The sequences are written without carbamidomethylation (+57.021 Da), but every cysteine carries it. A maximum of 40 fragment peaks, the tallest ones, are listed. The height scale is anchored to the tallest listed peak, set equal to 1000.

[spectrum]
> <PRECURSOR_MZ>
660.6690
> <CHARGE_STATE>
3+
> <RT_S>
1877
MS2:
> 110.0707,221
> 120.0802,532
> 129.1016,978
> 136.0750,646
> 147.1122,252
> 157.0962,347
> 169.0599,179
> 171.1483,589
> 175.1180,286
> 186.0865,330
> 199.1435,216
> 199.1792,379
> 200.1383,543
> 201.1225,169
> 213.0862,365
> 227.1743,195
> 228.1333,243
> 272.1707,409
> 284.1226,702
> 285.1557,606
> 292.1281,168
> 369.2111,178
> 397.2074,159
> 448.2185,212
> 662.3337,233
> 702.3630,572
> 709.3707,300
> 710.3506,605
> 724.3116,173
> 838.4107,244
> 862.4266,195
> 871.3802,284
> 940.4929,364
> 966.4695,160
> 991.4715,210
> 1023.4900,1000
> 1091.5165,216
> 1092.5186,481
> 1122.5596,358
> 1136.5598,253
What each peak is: imm H = 110.07, a2 = 129.10, imm Y = 136.08, b2 = 157.10, y1 = 175.12, internal GQ = 186.09, internal VQ-CO = 200.14, internal PD = 213.09, internal VQ = 228.13, y2 = 272.17, internal PDA = 284.12, b3 = 285.16, internal QY = 292.13, internal LPDA = 397.21, b4 = 448.22, y7 = 709.37, y14²⁺ = 710.35, y8 = 838.41, y9 = 966.47, y10 = 1023.49
Interpretation: GVQYLPDAIGQEGGHSVPR (very strong, 99%)
Modifications: none | Chemical formula: C86H134N26O28 | Calculated mass: 1978.9861 Da | Precursor error: -0.5 ppm | Matched intensity: 59% | Bond coverage: 10 of 18 | Measured neutral mass: 1978.985 Da | Residues whose order the peaks leave open: G1-V2, P6-I9, G13-V17

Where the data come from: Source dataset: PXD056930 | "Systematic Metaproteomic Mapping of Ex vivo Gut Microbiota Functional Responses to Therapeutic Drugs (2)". The study tests how 312 therapeutic compounds affect the metaproteomes of six ex vivo cultured human gut microbiota, looking at functional redundancy and antimicrobial resistance proteins. This deposit holds two label-free runs from the drug-screen plates. Conditions of this sample: organism: human gut metagenome; material: feces (ex vivo cultured gut microbiota). enzyme=trypsin. Acquired on Orbitrap Exploris 480 with HCD.